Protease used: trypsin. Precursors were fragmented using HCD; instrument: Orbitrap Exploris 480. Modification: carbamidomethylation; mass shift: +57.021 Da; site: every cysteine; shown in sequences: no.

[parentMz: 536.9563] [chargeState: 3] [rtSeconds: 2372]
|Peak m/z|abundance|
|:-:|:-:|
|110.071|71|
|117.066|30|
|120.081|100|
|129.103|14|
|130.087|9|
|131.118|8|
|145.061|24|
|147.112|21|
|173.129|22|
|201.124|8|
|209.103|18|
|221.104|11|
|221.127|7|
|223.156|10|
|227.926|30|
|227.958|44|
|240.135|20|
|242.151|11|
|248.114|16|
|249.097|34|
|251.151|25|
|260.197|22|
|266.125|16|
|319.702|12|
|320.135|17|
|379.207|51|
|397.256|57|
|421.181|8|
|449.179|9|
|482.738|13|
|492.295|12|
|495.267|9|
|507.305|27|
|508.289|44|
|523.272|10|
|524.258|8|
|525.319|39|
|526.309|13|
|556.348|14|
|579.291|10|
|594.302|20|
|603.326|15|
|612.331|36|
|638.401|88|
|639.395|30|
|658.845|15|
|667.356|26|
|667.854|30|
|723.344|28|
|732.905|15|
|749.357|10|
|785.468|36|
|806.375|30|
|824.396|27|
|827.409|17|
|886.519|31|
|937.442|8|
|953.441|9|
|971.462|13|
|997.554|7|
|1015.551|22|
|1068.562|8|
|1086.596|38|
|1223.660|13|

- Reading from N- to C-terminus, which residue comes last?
  The residue is lysine (K).

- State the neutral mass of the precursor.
  A neutral mass of 1607.847 Da follows from (m/z − 1.00728) × 3.

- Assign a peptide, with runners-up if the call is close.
  GSLQHAETFLQHLK (high, 99%)

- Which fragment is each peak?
  110.071 (imm. H), 117.066 (a2), 120.081 (imm. F), 129.103 (y1-H2O), 130.087 (y1-NH3), 145.061 (b2), 147.112 (y1), 173.129 (int(SL-CO)), 201.124 (int(SL)), 209.103 (int(HA)), 223.156 (int(HL-CO)), 240.135 (b3-H2O), 242.151 (int(LQ)), 251.151 (int(HL)), 260.197 (y2), 266.125 (int(QH)), 319.702 (y5^2+), 379.207 (int(LQH)), 397.256 (y3), 492.295 (int(LQHL)), 495.267 (a5), 507.305 (y4-H2O), 508.289 (y8^2+), 523.272 (b5), 525.319 (y4), 594.302 (b6), 603.326 (y10-H2O^2+), 612.331 (y10^2+), 638.401 (y5), 667.356 (y11-H2O^2+), 667.854 (y11-NH3^2+), 723.344 (b7), 732.905 (y12^2+), 785.468 (y6), 806.375 (b8-H2O), 824.396 (b8), 886.519 (y7), 953.441 (b9-H2O), 971.462 (b9), 997.554 (y8-H2O), 1015.551 (y8), 1086.596 (y9), 1223.660 (y10)

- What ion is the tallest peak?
  Peak at m/z 120.081, assigned imm. F: the immonium ion of phenylalanine.

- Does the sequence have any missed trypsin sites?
  The peptide contains none.